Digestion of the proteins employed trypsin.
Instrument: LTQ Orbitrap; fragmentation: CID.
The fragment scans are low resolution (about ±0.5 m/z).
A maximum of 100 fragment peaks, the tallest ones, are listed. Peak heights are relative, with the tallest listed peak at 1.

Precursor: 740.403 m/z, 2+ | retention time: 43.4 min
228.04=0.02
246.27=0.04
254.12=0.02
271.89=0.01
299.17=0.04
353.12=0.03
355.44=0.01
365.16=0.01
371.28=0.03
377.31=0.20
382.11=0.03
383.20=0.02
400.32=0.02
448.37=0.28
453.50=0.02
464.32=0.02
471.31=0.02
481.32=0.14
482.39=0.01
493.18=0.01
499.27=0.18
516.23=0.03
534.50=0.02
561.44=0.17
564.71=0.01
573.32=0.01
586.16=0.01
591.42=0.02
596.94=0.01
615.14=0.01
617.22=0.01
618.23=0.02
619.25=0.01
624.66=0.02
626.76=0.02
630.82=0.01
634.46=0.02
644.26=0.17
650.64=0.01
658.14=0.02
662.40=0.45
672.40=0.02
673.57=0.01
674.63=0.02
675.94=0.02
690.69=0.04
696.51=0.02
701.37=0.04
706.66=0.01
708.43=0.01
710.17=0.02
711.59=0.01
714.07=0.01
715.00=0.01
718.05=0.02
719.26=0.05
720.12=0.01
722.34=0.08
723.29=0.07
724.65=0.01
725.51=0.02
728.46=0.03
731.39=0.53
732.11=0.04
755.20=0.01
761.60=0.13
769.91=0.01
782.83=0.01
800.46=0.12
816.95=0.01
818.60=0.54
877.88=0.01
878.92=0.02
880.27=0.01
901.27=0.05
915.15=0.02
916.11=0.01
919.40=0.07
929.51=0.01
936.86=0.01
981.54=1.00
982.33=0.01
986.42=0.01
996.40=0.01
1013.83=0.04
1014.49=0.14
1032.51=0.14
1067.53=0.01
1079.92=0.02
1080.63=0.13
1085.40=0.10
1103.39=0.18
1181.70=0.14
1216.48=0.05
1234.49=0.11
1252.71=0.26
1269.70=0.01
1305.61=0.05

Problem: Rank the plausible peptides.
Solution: VQATVYGVTLAMAR
Confidence: 0.99

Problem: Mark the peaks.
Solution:
246.27,y2
299.17,b3
377.31,y3
382.11,b4-18
400.32,b4
448.37,y4
481.32,b5-18
499.27,b5
561.44,y5
634.46,a6
644.26,b6-18 or y6-18
662.40,y6 or b6
701.37,b7-18
719.26,b7
720.12,b7 M+1
731.39,precursor-18^2+
761.60,y7
800.46,b8-18 or y8-18
818.60,y8
919.40,b9
981.54,y9
1014.49,b10-18
1032.51,b10
1080.63,y10
1103.39,b11
1181.70,y11
1252.71,y12
1305.61,b13

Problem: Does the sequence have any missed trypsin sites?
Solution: None were missed.

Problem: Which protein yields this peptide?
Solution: Chitooligosaccharide deacetylase (RL3587, Q1MDA1), residues 96 to 109.